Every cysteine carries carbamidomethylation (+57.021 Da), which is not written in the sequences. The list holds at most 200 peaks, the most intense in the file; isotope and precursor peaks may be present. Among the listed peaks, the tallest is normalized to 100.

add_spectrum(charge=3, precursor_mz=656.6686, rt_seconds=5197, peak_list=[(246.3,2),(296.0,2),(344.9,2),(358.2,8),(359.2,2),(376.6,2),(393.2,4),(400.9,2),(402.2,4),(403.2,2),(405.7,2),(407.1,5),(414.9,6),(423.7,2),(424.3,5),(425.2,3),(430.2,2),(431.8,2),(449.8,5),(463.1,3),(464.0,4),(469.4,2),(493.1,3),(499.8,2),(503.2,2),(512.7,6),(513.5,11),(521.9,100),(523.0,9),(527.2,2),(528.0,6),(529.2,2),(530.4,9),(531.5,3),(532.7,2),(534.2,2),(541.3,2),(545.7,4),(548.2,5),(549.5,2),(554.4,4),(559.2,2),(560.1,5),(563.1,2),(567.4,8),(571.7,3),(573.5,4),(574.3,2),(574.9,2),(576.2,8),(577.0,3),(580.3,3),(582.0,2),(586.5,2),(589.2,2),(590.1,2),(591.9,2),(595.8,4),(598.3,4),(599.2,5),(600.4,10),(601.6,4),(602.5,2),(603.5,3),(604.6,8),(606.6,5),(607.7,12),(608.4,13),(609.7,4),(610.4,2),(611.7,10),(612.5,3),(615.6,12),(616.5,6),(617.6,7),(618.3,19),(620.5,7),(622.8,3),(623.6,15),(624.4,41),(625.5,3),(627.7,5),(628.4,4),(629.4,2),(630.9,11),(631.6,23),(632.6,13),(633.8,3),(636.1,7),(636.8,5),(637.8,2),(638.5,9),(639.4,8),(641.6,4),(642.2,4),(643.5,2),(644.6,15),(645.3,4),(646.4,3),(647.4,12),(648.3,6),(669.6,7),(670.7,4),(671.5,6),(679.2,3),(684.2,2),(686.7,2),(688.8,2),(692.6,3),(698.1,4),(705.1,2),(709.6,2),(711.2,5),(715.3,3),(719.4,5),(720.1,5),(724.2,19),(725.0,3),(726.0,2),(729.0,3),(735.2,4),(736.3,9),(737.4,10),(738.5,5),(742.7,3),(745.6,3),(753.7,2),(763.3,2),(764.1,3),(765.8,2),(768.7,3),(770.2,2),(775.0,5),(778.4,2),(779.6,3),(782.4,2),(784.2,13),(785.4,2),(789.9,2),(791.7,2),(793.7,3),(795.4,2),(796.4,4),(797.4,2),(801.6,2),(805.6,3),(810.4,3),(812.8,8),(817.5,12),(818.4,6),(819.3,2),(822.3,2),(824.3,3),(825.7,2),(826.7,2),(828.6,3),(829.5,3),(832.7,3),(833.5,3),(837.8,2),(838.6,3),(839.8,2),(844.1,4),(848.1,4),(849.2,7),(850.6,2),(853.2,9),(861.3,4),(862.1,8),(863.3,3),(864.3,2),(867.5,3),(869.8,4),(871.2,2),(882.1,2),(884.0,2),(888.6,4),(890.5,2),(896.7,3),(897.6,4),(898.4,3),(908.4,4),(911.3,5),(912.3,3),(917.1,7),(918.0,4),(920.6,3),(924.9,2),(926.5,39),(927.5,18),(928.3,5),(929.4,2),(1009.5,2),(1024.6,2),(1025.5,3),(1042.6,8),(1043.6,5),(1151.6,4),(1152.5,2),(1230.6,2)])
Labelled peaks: y4 = 402.2, y9++ = 521.9, y5 = 530.4, y5 isotope = 531.5, precursor-H3PO4+++ = 624.4, y6 = 631.6, y13++ = 724.2, b13++ = 784.2, y7 = 817.5, y7 isotope = 818.4, b15-H2O++ = 853.2, b15++ = 862.1, b8 = 926.5, b8 isotope = 927.5, y9 = 1042.6, y9 isotope = 1043.6, b10 = 1151.6, b10 isotope = 1152.5
Peptide call: RTPS(+79.97)PPPLPQWTQGVAR
ID confidence: 70%
Close rivals: RT(+79.97)PSPPPLPQWTQGVAR (30%)
Protein's organism: Mus musculus
Observed mass: 1966.984 Da

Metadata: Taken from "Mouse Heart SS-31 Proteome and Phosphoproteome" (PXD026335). The sample is from Mus musculus. Experimental condition: material: heart; extract: phosphopeptide enrichment (Fe-IMAC); method: LTQ Orbitrap Velos, CID ion trap MS/MS. Protease for the digest: trypsin. Fragmented by CID. Expect fragment mass errors of up to 0.5 m/z.